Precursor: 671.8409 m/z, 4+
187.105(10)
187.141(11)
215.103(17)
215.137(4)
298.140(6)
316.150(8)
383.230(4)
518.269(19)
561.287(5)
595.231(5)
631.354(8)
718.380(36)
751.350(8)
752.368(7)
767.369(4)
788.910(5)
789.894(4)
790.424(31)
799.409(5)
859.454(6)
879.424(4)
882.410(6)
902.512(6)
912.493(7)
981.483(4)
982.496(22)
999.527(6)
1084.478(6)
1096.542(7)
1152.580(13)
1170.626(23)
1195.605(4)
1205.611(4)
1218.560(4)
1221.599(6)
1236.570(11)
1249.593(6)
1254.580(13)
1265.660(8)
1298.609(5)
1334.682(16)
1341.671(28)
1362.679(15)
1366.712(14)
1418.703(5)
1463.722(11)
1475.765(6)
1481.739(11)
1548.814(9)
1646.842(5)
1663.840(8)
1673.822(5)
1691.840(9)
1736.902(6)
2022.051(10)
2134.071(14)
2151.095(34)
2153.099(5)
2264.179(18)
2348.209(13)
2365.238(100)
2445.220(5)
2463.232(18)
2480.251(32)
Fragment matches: 187.105 [a2], 215.103 [b2], 298.140 [b3-H2O], 316.150 [b3], 518.269 [y5], 631.354 [y6], 718.380 [y7], 902.512 [y9], 999.527 [y20^2], 1463.722 [b15-NH3]
Top candidate: VDTIEERPGGAANVAM[Carbamidomethyl]NIASLGAQSR
Estimated probability: 20%
Other candidates: VDTIEE[Carbamidomethyl]RPGGAANVAMNIASLGAQSR, 10%; VDTIE[Carbamidomethyl]ERPGGAANVAMNIASLGAQSR, 10%
Same sequence; the site is what is uncertain.

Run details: The material is from Enterobacter cloacae. Conditions of this sample: strain: ATCC 23355; material: cell lysate; extract: streptavidin enrichment of click-labelled proteins. The enzyme used for digestion was trypsin. Source instrument: Q Exactive Plus. These are deconvoluted peaks, so an ion of higher charge, the precursor included, can appear at its 1+ m/z.